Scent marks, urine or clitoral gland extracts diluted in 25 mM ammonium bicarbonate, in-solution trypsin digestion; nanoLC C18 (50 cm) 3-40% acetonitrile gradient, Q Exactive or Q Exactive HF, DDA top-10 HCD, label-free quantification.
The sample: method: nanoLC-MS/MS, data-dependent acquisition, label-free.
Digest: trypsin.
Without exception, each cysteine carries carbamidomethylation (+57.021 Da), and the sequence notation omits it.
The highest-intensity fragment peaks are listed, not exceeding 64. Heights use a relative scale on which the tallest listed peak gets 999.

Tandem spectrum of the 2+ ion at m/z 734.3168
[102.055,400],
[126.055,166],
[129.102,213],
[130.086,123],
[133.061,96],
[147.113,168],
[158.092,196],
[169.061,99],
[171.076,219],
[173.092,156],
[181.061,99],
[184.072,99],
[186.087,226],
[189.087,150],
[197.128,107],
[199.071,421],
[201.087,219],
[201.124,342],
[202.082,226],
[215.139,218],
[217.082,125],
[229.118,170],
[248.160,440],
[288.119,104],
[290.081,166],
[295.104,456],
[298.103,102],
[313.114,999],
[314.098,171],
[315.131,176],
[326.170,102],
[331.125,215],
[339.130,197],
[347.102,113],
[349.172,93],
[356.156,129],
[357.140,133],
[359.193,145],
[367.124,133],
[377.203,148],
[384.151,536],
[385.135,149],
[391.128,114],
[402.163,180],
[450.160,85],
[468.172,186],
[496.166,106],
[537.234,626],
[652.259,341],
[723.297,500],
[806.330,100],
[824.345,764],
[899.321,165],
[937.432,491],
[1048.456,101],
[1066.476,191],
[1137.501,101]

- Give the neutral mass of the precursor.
  From (m/z − 1.00728) × 2 we get 1466.619 Da.

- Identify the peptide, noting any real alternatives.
    ESNAELTADCETK, 99%

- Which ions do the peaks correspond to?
  y(1) 147.113
y(2) 248.160
y(3) 377.203
y(4) 537.234
y(5) 652.259
y(6) 723.297
y(7) 824.345
y(8) 937.432
y(9) 1066.476
y(10) 1137.501
b(2) 217.082
b(3) 331.125
b(4) 402.163
y(1)-H2O 129.102
y(1)-NH3 130.086
y(3)-H2O 359.193
y(7)-H2O 806.330
y(9)-H2O 1048.456
b(2)-H2O 199.071
b(3)-H2O 313.114
b(3)-NH3 314.098
b(4)-H2O 384.151
b(4)-NH3 385.135
a(1) 102.055
a(2) 189.087
int. NA-CO 158.092
int. TA 173.092
int. SN-H2O 184.072
int. NA 186.087
int. LT-H2O 197.128
int. AE 201.087
int. SN 202.082
int. LT 215.139
int. TAD 288.119
int. CE 290.081
int. NAE 315.131
int. ADC 347.102
int. CET 391.128